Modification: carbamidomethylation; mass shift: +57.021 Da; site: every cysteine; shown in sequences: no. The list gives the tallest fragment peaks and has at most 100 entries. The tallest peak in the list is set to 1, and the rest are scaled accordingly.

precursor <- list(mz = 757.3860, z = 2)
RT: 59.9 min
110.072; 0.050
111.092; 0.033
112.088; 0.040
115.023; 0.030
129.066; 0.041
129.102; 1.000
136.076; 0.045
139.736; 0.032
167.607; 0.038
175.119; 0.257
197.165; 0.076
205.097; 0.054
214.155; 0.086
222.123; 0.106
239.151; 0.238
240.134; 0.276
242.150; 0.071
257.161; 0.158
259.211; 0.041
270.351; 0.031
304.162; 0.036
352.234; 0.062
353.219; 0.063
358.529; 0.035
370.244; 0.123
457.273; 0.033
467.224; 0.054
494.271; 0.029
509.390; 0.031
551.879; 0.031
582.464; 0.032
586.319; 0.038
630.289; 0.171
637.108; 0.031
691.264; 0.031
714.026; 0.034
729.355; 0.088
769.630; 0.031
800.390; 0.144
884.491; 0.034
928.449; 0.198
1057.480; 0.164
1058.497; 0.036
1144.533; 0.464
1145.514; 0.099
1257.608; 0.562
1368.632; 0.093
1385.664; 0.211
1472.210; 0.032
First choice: KQLSEQAVYYER (0.99)
Calculated mass: 1512.7573 Da
Intensity explained: 65%
Bond coverage: 11 of 11
Taxon: Leishmania tarentolae
Neutral mass: 1512.757 Da
Residues whose order the peaks leave open: none
Labelled peaks:
  112.088 imm(R-NH3)
  136.076 imm(Y)
  175.119 y1
  214.155 internal-QL-CO
  239.151 b2-H2O
  240.134 b2-NH3
  242.150 internal-QL
  257.161 b2
  304.162 y2
  352.234 b3-H2O
  353.219 b3-NH3
  370.244 b3
  457.273 b4
  467.224 y3
  586.319 b5
  630.289 y4
  729.355 y5
  800.390 y6
  884.491 b8
  928.449 y7
  1057.480 y8
  1144.533 y9
  1257.608 y10
  1368.632 y11-NH3
  1385.664 y11

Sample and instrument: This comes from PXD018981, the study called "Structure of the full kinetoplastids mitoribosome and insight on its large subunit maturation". Species in the dataset: Leishmania tarentolae and Trypanosoma cruzi cruzi. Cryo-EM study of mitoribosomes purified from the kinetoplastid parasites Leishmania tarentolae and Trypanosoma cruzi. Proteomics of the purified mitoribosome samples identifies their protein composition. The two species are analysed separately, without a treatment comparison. Protease: trypsin. Fragmentation was carried out by HCD, with Q Exactive as the instrument.